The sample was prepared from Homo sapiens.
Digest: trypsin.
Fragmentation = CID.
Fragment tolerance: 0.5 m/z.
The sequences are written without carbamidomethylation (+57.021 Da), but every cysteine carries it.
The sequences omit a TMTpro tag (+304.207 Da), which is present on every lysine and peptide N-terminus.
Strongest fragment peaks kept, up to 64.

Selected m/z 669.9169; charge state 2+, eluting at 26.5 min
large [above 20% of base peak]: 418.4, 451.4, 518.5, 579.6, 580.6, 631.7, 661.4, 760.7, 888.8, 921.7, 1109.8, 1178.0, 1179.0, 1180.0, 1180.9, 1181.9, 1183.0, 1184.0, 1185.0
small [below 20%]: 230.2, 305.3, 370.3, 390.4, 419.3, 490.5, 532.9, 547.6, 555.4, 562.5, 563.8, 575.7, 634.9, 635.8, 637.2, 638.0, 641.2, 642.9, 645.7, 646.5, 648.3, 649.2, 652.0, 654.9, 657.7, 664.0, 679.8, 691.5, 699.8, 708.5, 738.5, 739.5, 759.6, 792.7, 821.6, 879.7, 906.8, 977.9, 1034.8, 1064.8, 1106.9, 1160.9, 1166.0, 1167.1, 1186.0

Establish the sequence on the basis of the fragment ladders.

Precursor m/z 669.9169, charge 2+, neutral mass 1337.819 Da.

The y series goes from the C-terminus, and its starting value is water plus a proton (19.018):
y1 451.4: +432.4 = K(+304.21)
y2 580.6: +129.2 = E
y3 708.5: +127.9 = Q
y4 821.6: +113.1 = L/I
y 977.9: +156.3 = tentatively R, or G + V, order unknown
How far from the last y ion to MH+? 360.9 = G with the terminal +304.21

In the b series, reading runs from the N-terminus and begins at a proton (1.007):
b 518.5: +517.5 = tentatively G + R, or N + V, after taking off the terminal +304.21, order unknown
b 631.7: +113.2 = L/I
b 759.6: +127.9 = Q
b 888.8: +129.2 = E
Beyond the last b ion, up to the whole peptide (MH+, less water): 432.0 = K(+304.21)

Result: G[156.3]LQEK, incomplete where a mass is shown. I and L are not distinguished.

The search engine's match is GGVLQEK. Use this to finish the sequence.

The gap of 156.3 is GV, calculated 156.090.
Total: 1337.816 Da calculated, 1337.819 Da from the precursor.

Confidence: 0.99
Peak assignments: y1 (451.4); a3 (490.5); b3 (518.5); y2-H2O (562.5); y2 (580.6); b4 (631.7); precursor-H2O++ (661.4); y3-NH3 (691.5); y3 (708.5); b5 (759.6); y4 (821.6); b6 (888.8); y6 (977.9)